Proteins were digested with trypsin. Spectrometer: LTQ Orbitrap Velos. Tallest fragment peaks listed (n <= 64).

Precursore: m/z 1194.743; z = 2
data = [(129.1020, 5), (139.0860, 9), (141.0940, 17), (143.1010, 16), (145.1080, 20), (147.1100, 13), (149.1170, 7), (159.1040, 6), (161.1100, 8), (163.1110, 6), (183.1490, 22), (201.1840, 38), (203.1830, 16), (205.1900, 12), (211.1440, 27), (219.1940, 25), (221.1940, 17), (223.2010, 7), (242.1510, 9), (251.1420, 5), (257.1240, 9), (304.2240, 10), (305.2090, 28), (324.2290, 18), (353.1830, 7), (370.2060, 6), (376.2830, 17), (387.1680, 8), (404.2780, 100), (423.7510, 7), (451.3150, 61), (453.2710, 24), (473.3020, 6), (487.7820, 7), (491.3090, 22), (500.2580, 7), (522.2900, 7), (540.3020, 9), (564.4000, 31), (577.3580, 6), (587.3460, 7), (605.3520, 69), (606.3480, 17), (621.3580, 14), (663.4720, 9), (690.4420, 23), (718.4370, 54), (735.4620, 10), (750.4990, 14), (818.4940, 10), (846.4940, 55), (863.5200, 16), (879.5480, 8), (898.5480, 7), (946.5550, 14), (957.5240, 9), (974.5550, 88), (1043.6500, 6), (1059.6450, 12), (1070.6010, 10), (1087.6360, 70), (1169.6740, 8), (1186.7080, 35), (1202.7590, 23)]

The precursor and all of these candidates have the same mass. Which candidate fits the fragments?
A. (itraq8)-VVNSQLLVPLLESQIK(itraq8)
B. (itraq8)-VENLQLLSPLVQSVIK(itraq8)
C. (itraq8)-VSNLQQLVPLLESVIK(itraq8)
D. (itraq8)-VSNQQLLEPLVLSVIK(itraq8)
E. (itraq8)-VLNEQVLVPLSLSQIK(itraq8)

Which one? C, (itraq8)-VSNLQQLVPLLESVIK(itraq8). Matched b and y fragment ions: 3 for A, 5 for B, 14 for C, 9 for D and 4 for E.

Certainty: 99%
Peak annotations: b1 (404.2780); b6 (974.5550); b7 (1087.6360); b3 (605.3520); y1 (451.3150); b5 (846.4940); b4 (718.4370); b8 (1186.7080); y2 (564.4000); cleaved tag (305.2090); PL internal (211.1440); PLLE internal (453.2710); y8 (1202.7590); a4 (690.4420); b2 (491.3090); PL-28 internal (183.1490); PLL internal (324.2290); a1 (376.2830); a6 (946.5550); y4 (750.4990); a7 (1059.6450); b7-17 (1070.6010); a5 (818.4940); PLLES internal (540.3020); b6-17 (957.5240); y3 (663.4720); LQ internal (242.1510); QQ internal (257.1240); b8-17 (1169.6740); y5 (879.5480); b3-18 (587.3460); b2-18 (473.3020); LQQ internal (370.2060); a3 (577.3580)